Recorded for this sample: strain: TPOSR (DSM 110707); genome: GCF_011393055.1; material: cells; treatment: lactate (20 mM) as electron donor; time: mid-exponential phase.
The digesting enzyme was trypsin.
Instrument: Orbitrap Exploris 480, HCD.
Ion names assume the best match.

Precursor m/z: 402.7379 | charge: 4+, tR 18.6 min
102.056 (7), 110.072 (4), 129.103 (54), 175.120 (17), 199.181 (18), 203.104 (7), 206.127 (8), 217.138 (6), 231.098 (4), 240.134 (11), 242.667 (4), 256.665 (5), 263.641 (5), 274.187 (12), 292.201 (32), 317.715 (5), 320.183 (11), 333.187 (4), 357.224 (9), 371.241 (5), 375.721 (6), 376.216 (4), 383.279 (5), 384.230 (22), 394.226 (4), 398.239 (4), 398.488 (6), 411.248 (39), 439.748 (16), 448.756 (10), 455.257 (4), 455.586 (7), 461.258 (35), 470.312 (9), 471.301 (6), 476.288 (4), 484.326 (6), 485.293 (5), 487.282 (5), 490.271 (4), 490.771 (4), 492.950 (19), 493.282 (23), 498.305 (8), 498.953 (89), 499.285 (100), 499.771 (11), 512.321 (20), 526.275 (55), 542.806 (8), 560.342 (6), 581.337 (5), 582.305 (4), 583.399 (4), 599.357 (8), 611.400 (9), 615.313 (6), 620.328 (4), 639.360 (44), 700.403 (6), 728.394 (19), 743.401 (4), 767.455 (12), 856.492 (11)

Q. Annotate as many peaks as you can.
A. 175.12: y1 +R, 274.19: y2 +V, 411.25: y3 +H, 206.13: y3^2, 526.28: y4 +S[+27.9949], 263.64: y4^2, 639.36: y5 +I, 320.18: y5^2, 767.46: y6 +K, 384.23: y6^2, 448.76: y7^2 +E, 333.19: y8^3 +T, 461.26: y11^3 +REV, 498.95: y12^3 +I, 383.28: b3 +LIR, 512.32: b4 +E, 256.67: b4^2, 485.29: b8^2, 394.23: y3-NH3, 375.72: y6-NH3^2, 439.75: y7-H2O^2, 490.27: y8-H2O^2, 476.29: b8-H2O^2, 199.18: a2, 484.33: a4, 398.24: parent-H2O^4, 203.10: int. TE-CO, 231.10: int. TE, 498.31: int. IREV, 102.06: E immonium, 110.07: H immonium, 398.49: parent-H2O^4 isotope, 490.77: y8-H2O^2 isotope, 499.29: y12^3 isotope

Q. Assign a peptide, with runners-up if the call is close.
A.
  LIREVTEKIS[+27.9949]HVR [0.90]

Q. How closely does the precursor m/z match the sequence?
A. Calculation gives m/z 402.7361, hence an error of +4.3 ppm.

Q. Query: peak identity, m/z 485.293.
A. That's b8^2 at m/z 485.293, in other words the first 8 residues (LIREVTEK), charge 2+.